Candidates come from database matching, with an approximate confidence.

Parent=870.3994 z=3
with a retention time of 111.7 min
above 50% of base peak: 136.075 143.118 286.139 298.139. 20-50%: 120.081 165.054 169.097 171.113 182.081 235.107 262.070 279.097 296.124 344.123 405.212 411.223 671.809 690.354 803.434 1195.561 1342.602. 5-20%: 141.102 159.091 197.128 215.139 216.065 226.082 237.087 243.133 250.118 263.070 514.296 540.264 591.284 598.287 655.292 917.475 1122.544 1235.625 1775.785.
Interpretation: GLDFPDIQHVINYDM[Oxidation]PAEIENY (fairly confident)
Formula: C117H169N27O39S | Monoisotopic mass: 2608.1792 Da | Precursor mass error: -1.1 ppm | Cleavages seen: 4 of 21 | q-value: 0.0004 | Measured neutral mass: 2608.176 Da | Residues whose order the peaks leave open: G1-L2, F4-E20
Fragment matches: 182.08 is y1+; 296.12 is y2+; 171.11 is b2+; 286.14 is b3+; 279.10 is y2-NH3+; 143.12 is a2+; 141.10 is PA-CO internal; 169.10 is PA internal; 215.14 is EI-CO internal; 243.13 is EI internal; 263.07 is DM[Oxidation] internal; 298.14 is PAE internal; 411.22 is PAEI internal; 540.26 is PAEIE internal; 591.28 is PDIQH internal; 690.35 is PDIQHV internal; 120.08 is immonium F; 136.08 is immonium Y

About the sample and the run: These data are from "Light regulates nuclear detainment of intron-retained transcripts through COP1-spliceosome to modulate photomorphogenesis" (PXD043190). The sample under study is from Arabidopsis thaliana. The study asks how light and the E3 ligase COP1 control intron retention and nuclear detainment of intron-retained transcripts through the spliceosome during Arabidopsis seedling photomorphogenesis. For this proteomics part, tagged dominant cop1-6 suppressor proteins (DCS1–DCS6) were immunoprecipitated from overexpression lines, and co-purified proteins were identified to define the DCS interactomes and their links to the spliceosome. The sample: genotype: DCS2 overexpression (YFP tag); treatment: immunoprecipitation bait DCS2 (YFP tag). Proteolysis: trypsin. Precursors were fragmented using HCD; instrument: Orbitrap Fusion.